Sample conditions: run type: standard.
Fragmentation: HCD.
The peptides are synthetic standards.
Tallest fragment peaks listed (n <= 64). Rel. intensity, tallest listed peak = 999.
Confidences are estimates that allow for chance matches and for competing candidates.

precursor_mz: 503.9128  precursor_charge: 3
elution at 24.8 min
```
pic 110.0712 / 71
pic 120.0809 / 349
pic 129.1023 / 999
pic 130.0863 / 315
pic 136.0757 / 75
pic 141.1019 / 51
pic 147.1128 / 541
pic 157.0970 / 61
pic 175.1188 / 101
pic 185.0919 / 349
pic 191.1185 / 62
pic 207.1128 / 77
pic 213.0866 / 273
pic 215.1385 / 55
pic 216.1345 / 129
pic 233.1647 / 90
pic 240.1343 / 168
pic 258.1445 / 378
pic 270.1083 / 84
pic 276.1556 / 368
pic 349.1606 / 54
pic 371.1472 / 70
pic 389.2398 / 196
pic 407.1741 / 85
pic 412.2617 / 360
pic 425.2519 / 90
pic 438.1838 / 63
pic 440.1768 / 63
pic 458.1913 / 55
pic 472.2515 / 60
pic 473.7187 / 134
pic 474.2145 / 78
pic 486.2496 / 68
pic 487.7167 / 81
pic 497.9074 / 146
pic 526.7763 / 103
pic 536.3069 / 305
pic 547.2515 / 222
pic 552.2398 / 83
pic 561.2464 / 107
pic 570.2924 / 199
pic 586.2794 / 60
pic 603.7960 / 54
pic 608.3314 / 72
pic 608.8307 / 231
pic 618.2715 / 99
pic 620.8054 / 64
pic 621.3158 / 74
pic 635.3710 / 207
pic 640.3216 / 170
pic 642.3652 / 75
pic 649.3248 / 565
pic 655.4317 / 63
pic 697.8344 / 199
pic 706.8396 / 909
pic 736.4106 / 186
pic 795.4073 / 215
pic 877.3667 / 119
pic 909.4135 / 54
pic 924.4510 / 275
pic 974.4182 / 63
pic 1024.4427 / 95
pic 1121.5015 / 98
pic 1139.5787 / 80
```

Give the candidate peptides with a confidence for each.
PDGTSKEC(+57.02)VFIEK
P(correct): 99%

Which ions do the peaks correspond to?
120.0809: immonium F, 129.1023: y1-H2O, 130.0863: y1-NH3, 147.1128: y1, 185.0919: a2, 213.0866: b2, 216.1345: internal-SK, 258.1445: y2-H2O, 270.1083: b3, 276.1556: y2, 349.1606: b7-H2O++, 389.2398: y3, 407.1741: internal-C(+57.02)VF, 438.1838: b8++, 440.1768: b5-H2O, 458.1913: b5, 487.7167: b9++, 497.9074: precursor-H2O+++, 526.7763: y8++, 536.3069: y4, 552.2398: b10-H2O++, 561.2464: b10++, 570.2924: y9++, 586.2794: b6, 635.3710: y5, 640.3216: y11-H2O++, 649.3248: y11++, 697.8344: y12-H2O++, 706.8396: y12++, 795.4073: y6, 924.4510: y7, 974.4182: b9, 1121.5015: b10, 1139.5787: y9